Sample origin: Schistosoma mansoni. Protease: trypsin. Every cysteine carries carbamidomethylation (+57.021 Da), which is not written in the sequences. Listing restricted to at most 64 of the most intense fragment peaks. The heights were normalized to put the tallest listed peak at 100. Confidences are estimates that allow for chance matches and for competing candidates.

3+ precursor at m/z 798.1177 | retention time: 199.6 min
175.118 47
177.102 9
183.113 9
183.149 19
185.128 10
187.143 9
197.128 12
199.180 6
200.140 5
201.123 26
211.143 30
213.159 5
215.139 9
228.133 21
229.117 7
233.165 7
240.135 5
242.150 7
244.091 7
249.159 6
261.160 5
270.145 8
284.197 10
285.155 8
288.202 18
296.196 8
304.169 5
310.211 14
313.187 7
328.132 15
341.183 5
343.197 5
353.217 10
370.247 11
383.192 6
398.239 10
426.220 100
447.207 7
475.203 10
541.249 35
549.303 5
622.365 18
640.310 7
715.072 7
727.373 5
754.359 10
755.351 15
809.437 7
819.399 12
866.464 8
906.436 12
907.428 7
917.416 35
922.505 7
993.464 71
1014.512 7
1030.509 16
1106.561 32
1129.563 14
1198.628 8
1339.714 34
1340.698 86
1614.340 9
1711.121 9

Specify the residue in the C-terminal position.
Arginine, symbol R.

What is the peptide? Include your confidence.
AGVGLLAASSILPLVLYNVDGGHR, confident

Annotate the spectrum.
175.118 (y1 +R) | 426.220 (y4 +GGH) | 541.249 (y5 +D) | 640.310 (y6 +V) | 754.359 (y7 +N) | 917.416 (y8 +Y) | 1030.509 (y9 +L) | 1129.563 (y10 +V) | 1339.714 (y12 +PL) | 228.133 (b3 +AGV) | 285.155 (b4 +G) | 398.239 (b5 +L) | 809.437 (b10-H2O) | 200.140 (a3) | 370.247 (a5) | 284.197 (int. GLL) | 310.211 (int. PLV) | 343.197 (int. LAAS)

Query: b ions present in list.
b3, b4 and b5.

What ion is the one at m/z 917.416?
The signal at m/z 917.416 corresponds to y8, namely the last 8 residues (YNVDGGHR), charge 1+.